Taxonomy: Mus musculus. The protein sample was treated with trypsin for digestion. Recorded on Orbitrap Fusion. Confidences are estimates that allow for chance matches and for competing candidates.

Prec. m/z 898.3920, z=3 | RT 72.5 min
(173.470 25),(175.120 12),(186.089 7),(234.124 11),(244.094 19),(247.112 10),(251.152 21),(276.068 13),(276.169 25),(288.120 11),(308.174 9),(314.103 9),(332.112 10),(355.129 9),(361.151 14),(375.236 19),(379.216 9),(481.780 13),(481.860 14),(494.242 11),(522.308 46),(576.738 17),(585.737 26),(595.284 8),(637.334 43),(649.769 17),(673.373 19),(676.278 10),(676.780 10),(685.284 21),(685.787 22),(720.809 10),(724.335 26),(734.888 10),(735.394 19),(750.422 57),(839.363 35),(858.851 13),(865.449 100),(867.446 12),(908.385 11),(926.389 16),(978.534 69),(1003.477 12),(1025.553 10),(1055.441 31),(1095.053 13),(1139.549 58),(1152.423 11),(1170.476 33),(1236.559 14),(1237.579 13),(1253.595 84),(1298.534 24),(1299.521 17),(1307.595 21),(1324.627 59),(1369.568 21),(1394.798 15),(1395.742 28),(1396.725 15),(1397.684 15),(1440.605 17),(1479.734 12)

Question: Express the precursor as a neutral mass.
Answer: Using (m/z − 1.00728) × 3, the mass is 2692.154 Da.

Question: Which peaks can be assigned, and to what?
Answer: y1 +R (175.120) | y2 +T (276.169) | y3 +V (375.236) | y4 +F (522.308) | y5 +D (637.334) | y6 +L (750.422) | y7 +D (865.449) | y8 +L (978.534) | y9 +C[+58.0055] (1139.549) | y10 +N (1253.595) | y11 +A (1324.627) | b2 +LH (251.152) | b3 +G (308.174) | b4 +A (379.216) | b5 +D (494.242) | b6 +T (595.284) | b7 +E (724.335) | b8 +D (839.363) | b9 +S (926.389) | b10 +E (1055.441) | b11 +D (1170.476) | b11++ (585.737) | b12 +Q (1298.534) | b12++ (649.769) | b13 +A (1369.568) | b13++ (685.284) | b14 +A (1440.605) | b14++ (720.809) | y10-NH3 (1236.559) | y11-NH3 (1307.595) | b9-H2O (908.385) | b11-H2O++ (576.738) | b13-H2O++ (676.278) | b13-NH3++ (676.780) | internal AN (186.089) | internal DQ (244.094) | internal NC[+58.0055] (276.068) | internal ADT (288.120) | internal EDS-H2O (314.103) | internal EDS (332.112) | b13++ 13C (685.787)

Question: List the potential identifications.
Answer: LHGADTEDSEDQAANC[+58.0055]LDLDFVTR
Certainty: very strong, 99%
Could also be: none in contention